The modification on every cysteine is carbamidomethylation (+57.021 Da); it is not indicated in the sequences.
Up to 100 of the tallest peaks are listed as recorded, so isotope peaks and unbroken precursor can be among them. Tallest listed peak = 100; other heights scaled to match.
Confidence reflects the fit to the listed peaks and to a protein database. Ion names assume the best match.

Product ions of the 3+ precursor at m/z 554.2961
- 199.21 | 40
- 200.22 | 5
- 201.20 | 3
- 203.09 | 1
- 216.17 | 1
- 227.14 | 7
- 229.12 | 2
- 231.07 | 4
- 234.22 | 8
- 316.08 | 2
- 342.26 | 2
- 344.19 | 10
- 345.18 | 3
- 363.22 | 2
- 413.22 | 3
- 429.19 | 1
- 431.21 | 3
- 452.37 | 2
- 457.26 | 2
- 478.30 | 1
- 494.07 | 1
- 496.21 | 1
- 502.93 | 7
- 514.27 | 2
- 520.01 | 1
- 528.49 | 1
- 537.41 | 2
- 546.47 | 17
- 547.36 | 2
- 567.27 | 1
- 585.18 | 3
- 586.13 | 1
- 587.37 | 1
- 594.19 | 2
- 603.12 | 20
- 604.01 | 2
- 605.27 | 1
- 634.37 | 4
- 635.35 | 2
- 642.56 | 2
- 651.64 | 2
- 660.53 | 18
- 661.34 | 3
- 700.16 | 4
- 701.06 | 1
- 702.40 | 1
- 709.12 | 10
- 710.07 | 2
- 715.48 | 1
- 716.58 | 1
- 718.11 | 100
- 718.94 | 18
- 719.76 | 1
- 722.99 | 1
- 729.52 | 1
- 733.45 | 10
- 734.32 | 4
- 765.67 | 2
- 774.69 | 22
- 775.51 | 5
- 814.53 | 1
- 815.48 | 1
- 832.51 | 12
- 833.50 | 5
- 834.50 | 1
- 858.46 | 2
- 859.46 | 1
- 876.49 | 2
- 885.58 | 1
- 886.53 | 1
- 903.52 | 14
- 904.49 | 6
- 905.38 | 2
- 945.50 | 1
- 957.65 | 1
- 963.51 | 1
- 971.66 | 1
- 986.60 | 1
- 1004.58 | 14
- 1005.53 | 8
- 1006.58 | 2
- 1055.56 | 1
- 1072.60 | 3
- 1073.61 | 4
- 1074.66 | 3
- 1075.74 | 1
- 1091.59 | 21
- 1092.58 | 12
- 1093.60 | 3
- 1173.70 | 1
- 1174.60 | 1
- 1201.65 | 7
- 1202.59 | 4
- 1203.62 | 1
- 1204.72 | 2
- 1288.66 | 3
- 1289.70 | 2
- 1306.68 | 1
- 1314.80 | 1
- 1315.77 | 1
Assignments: 234.22: y2 | 363.22: y3 | 634.37: y5 | 733.45: y6 | 832.51: y7 | 903.52: y8 | 1004.58: y9 | 502.93: y9 2+ | 1091.59: y10 | 546.47: y10 2+ | 603.12: y11 2+ | 660.53: y12 2+ | 718.11: y13 2+ | 774.69: y14 2+ | 227.14: b2 | 1073.61: y10-H2O | 709.12: y13-H2O 2+ | 199.21: a2 | 635.35: y5 13C | 734.32: y6 13C | 833.50: y7 13C | 904.49: y8 13C | 1005.53: y9 13C | 1074.66: y10-H2O 13C | 1092.58: y10 13C
Leading candidate: LIDDLSTAVVRDESK (0.99)
PTMs: none
Chemical formula: C70H121N19O27
Monoisotopic mass: 1659.8679 Da
Bonds covered: 12 of 14
Neutral mass: 1659.866 Da

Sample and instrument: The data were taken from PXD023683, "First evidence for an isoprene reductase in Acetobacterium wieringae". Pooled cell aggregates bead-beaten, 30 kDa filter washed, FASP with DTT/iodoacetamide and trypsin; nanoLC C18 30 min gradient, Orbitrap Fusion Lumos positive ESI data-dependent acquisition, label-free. Experimental condition: organism: enrichment culture (Acetobacterium wieringae and Comamonas sp.); material: cells; medium: H2/bicarbonate minimal medium; treatment: isoprene; time: 10 days. Enzyme: trypsin. Spectra were acquired by HCD fragmentation; the instrument was Orbitrap Fusion Lumos. The fragment scans are low resolution (about ±0.5 m/z).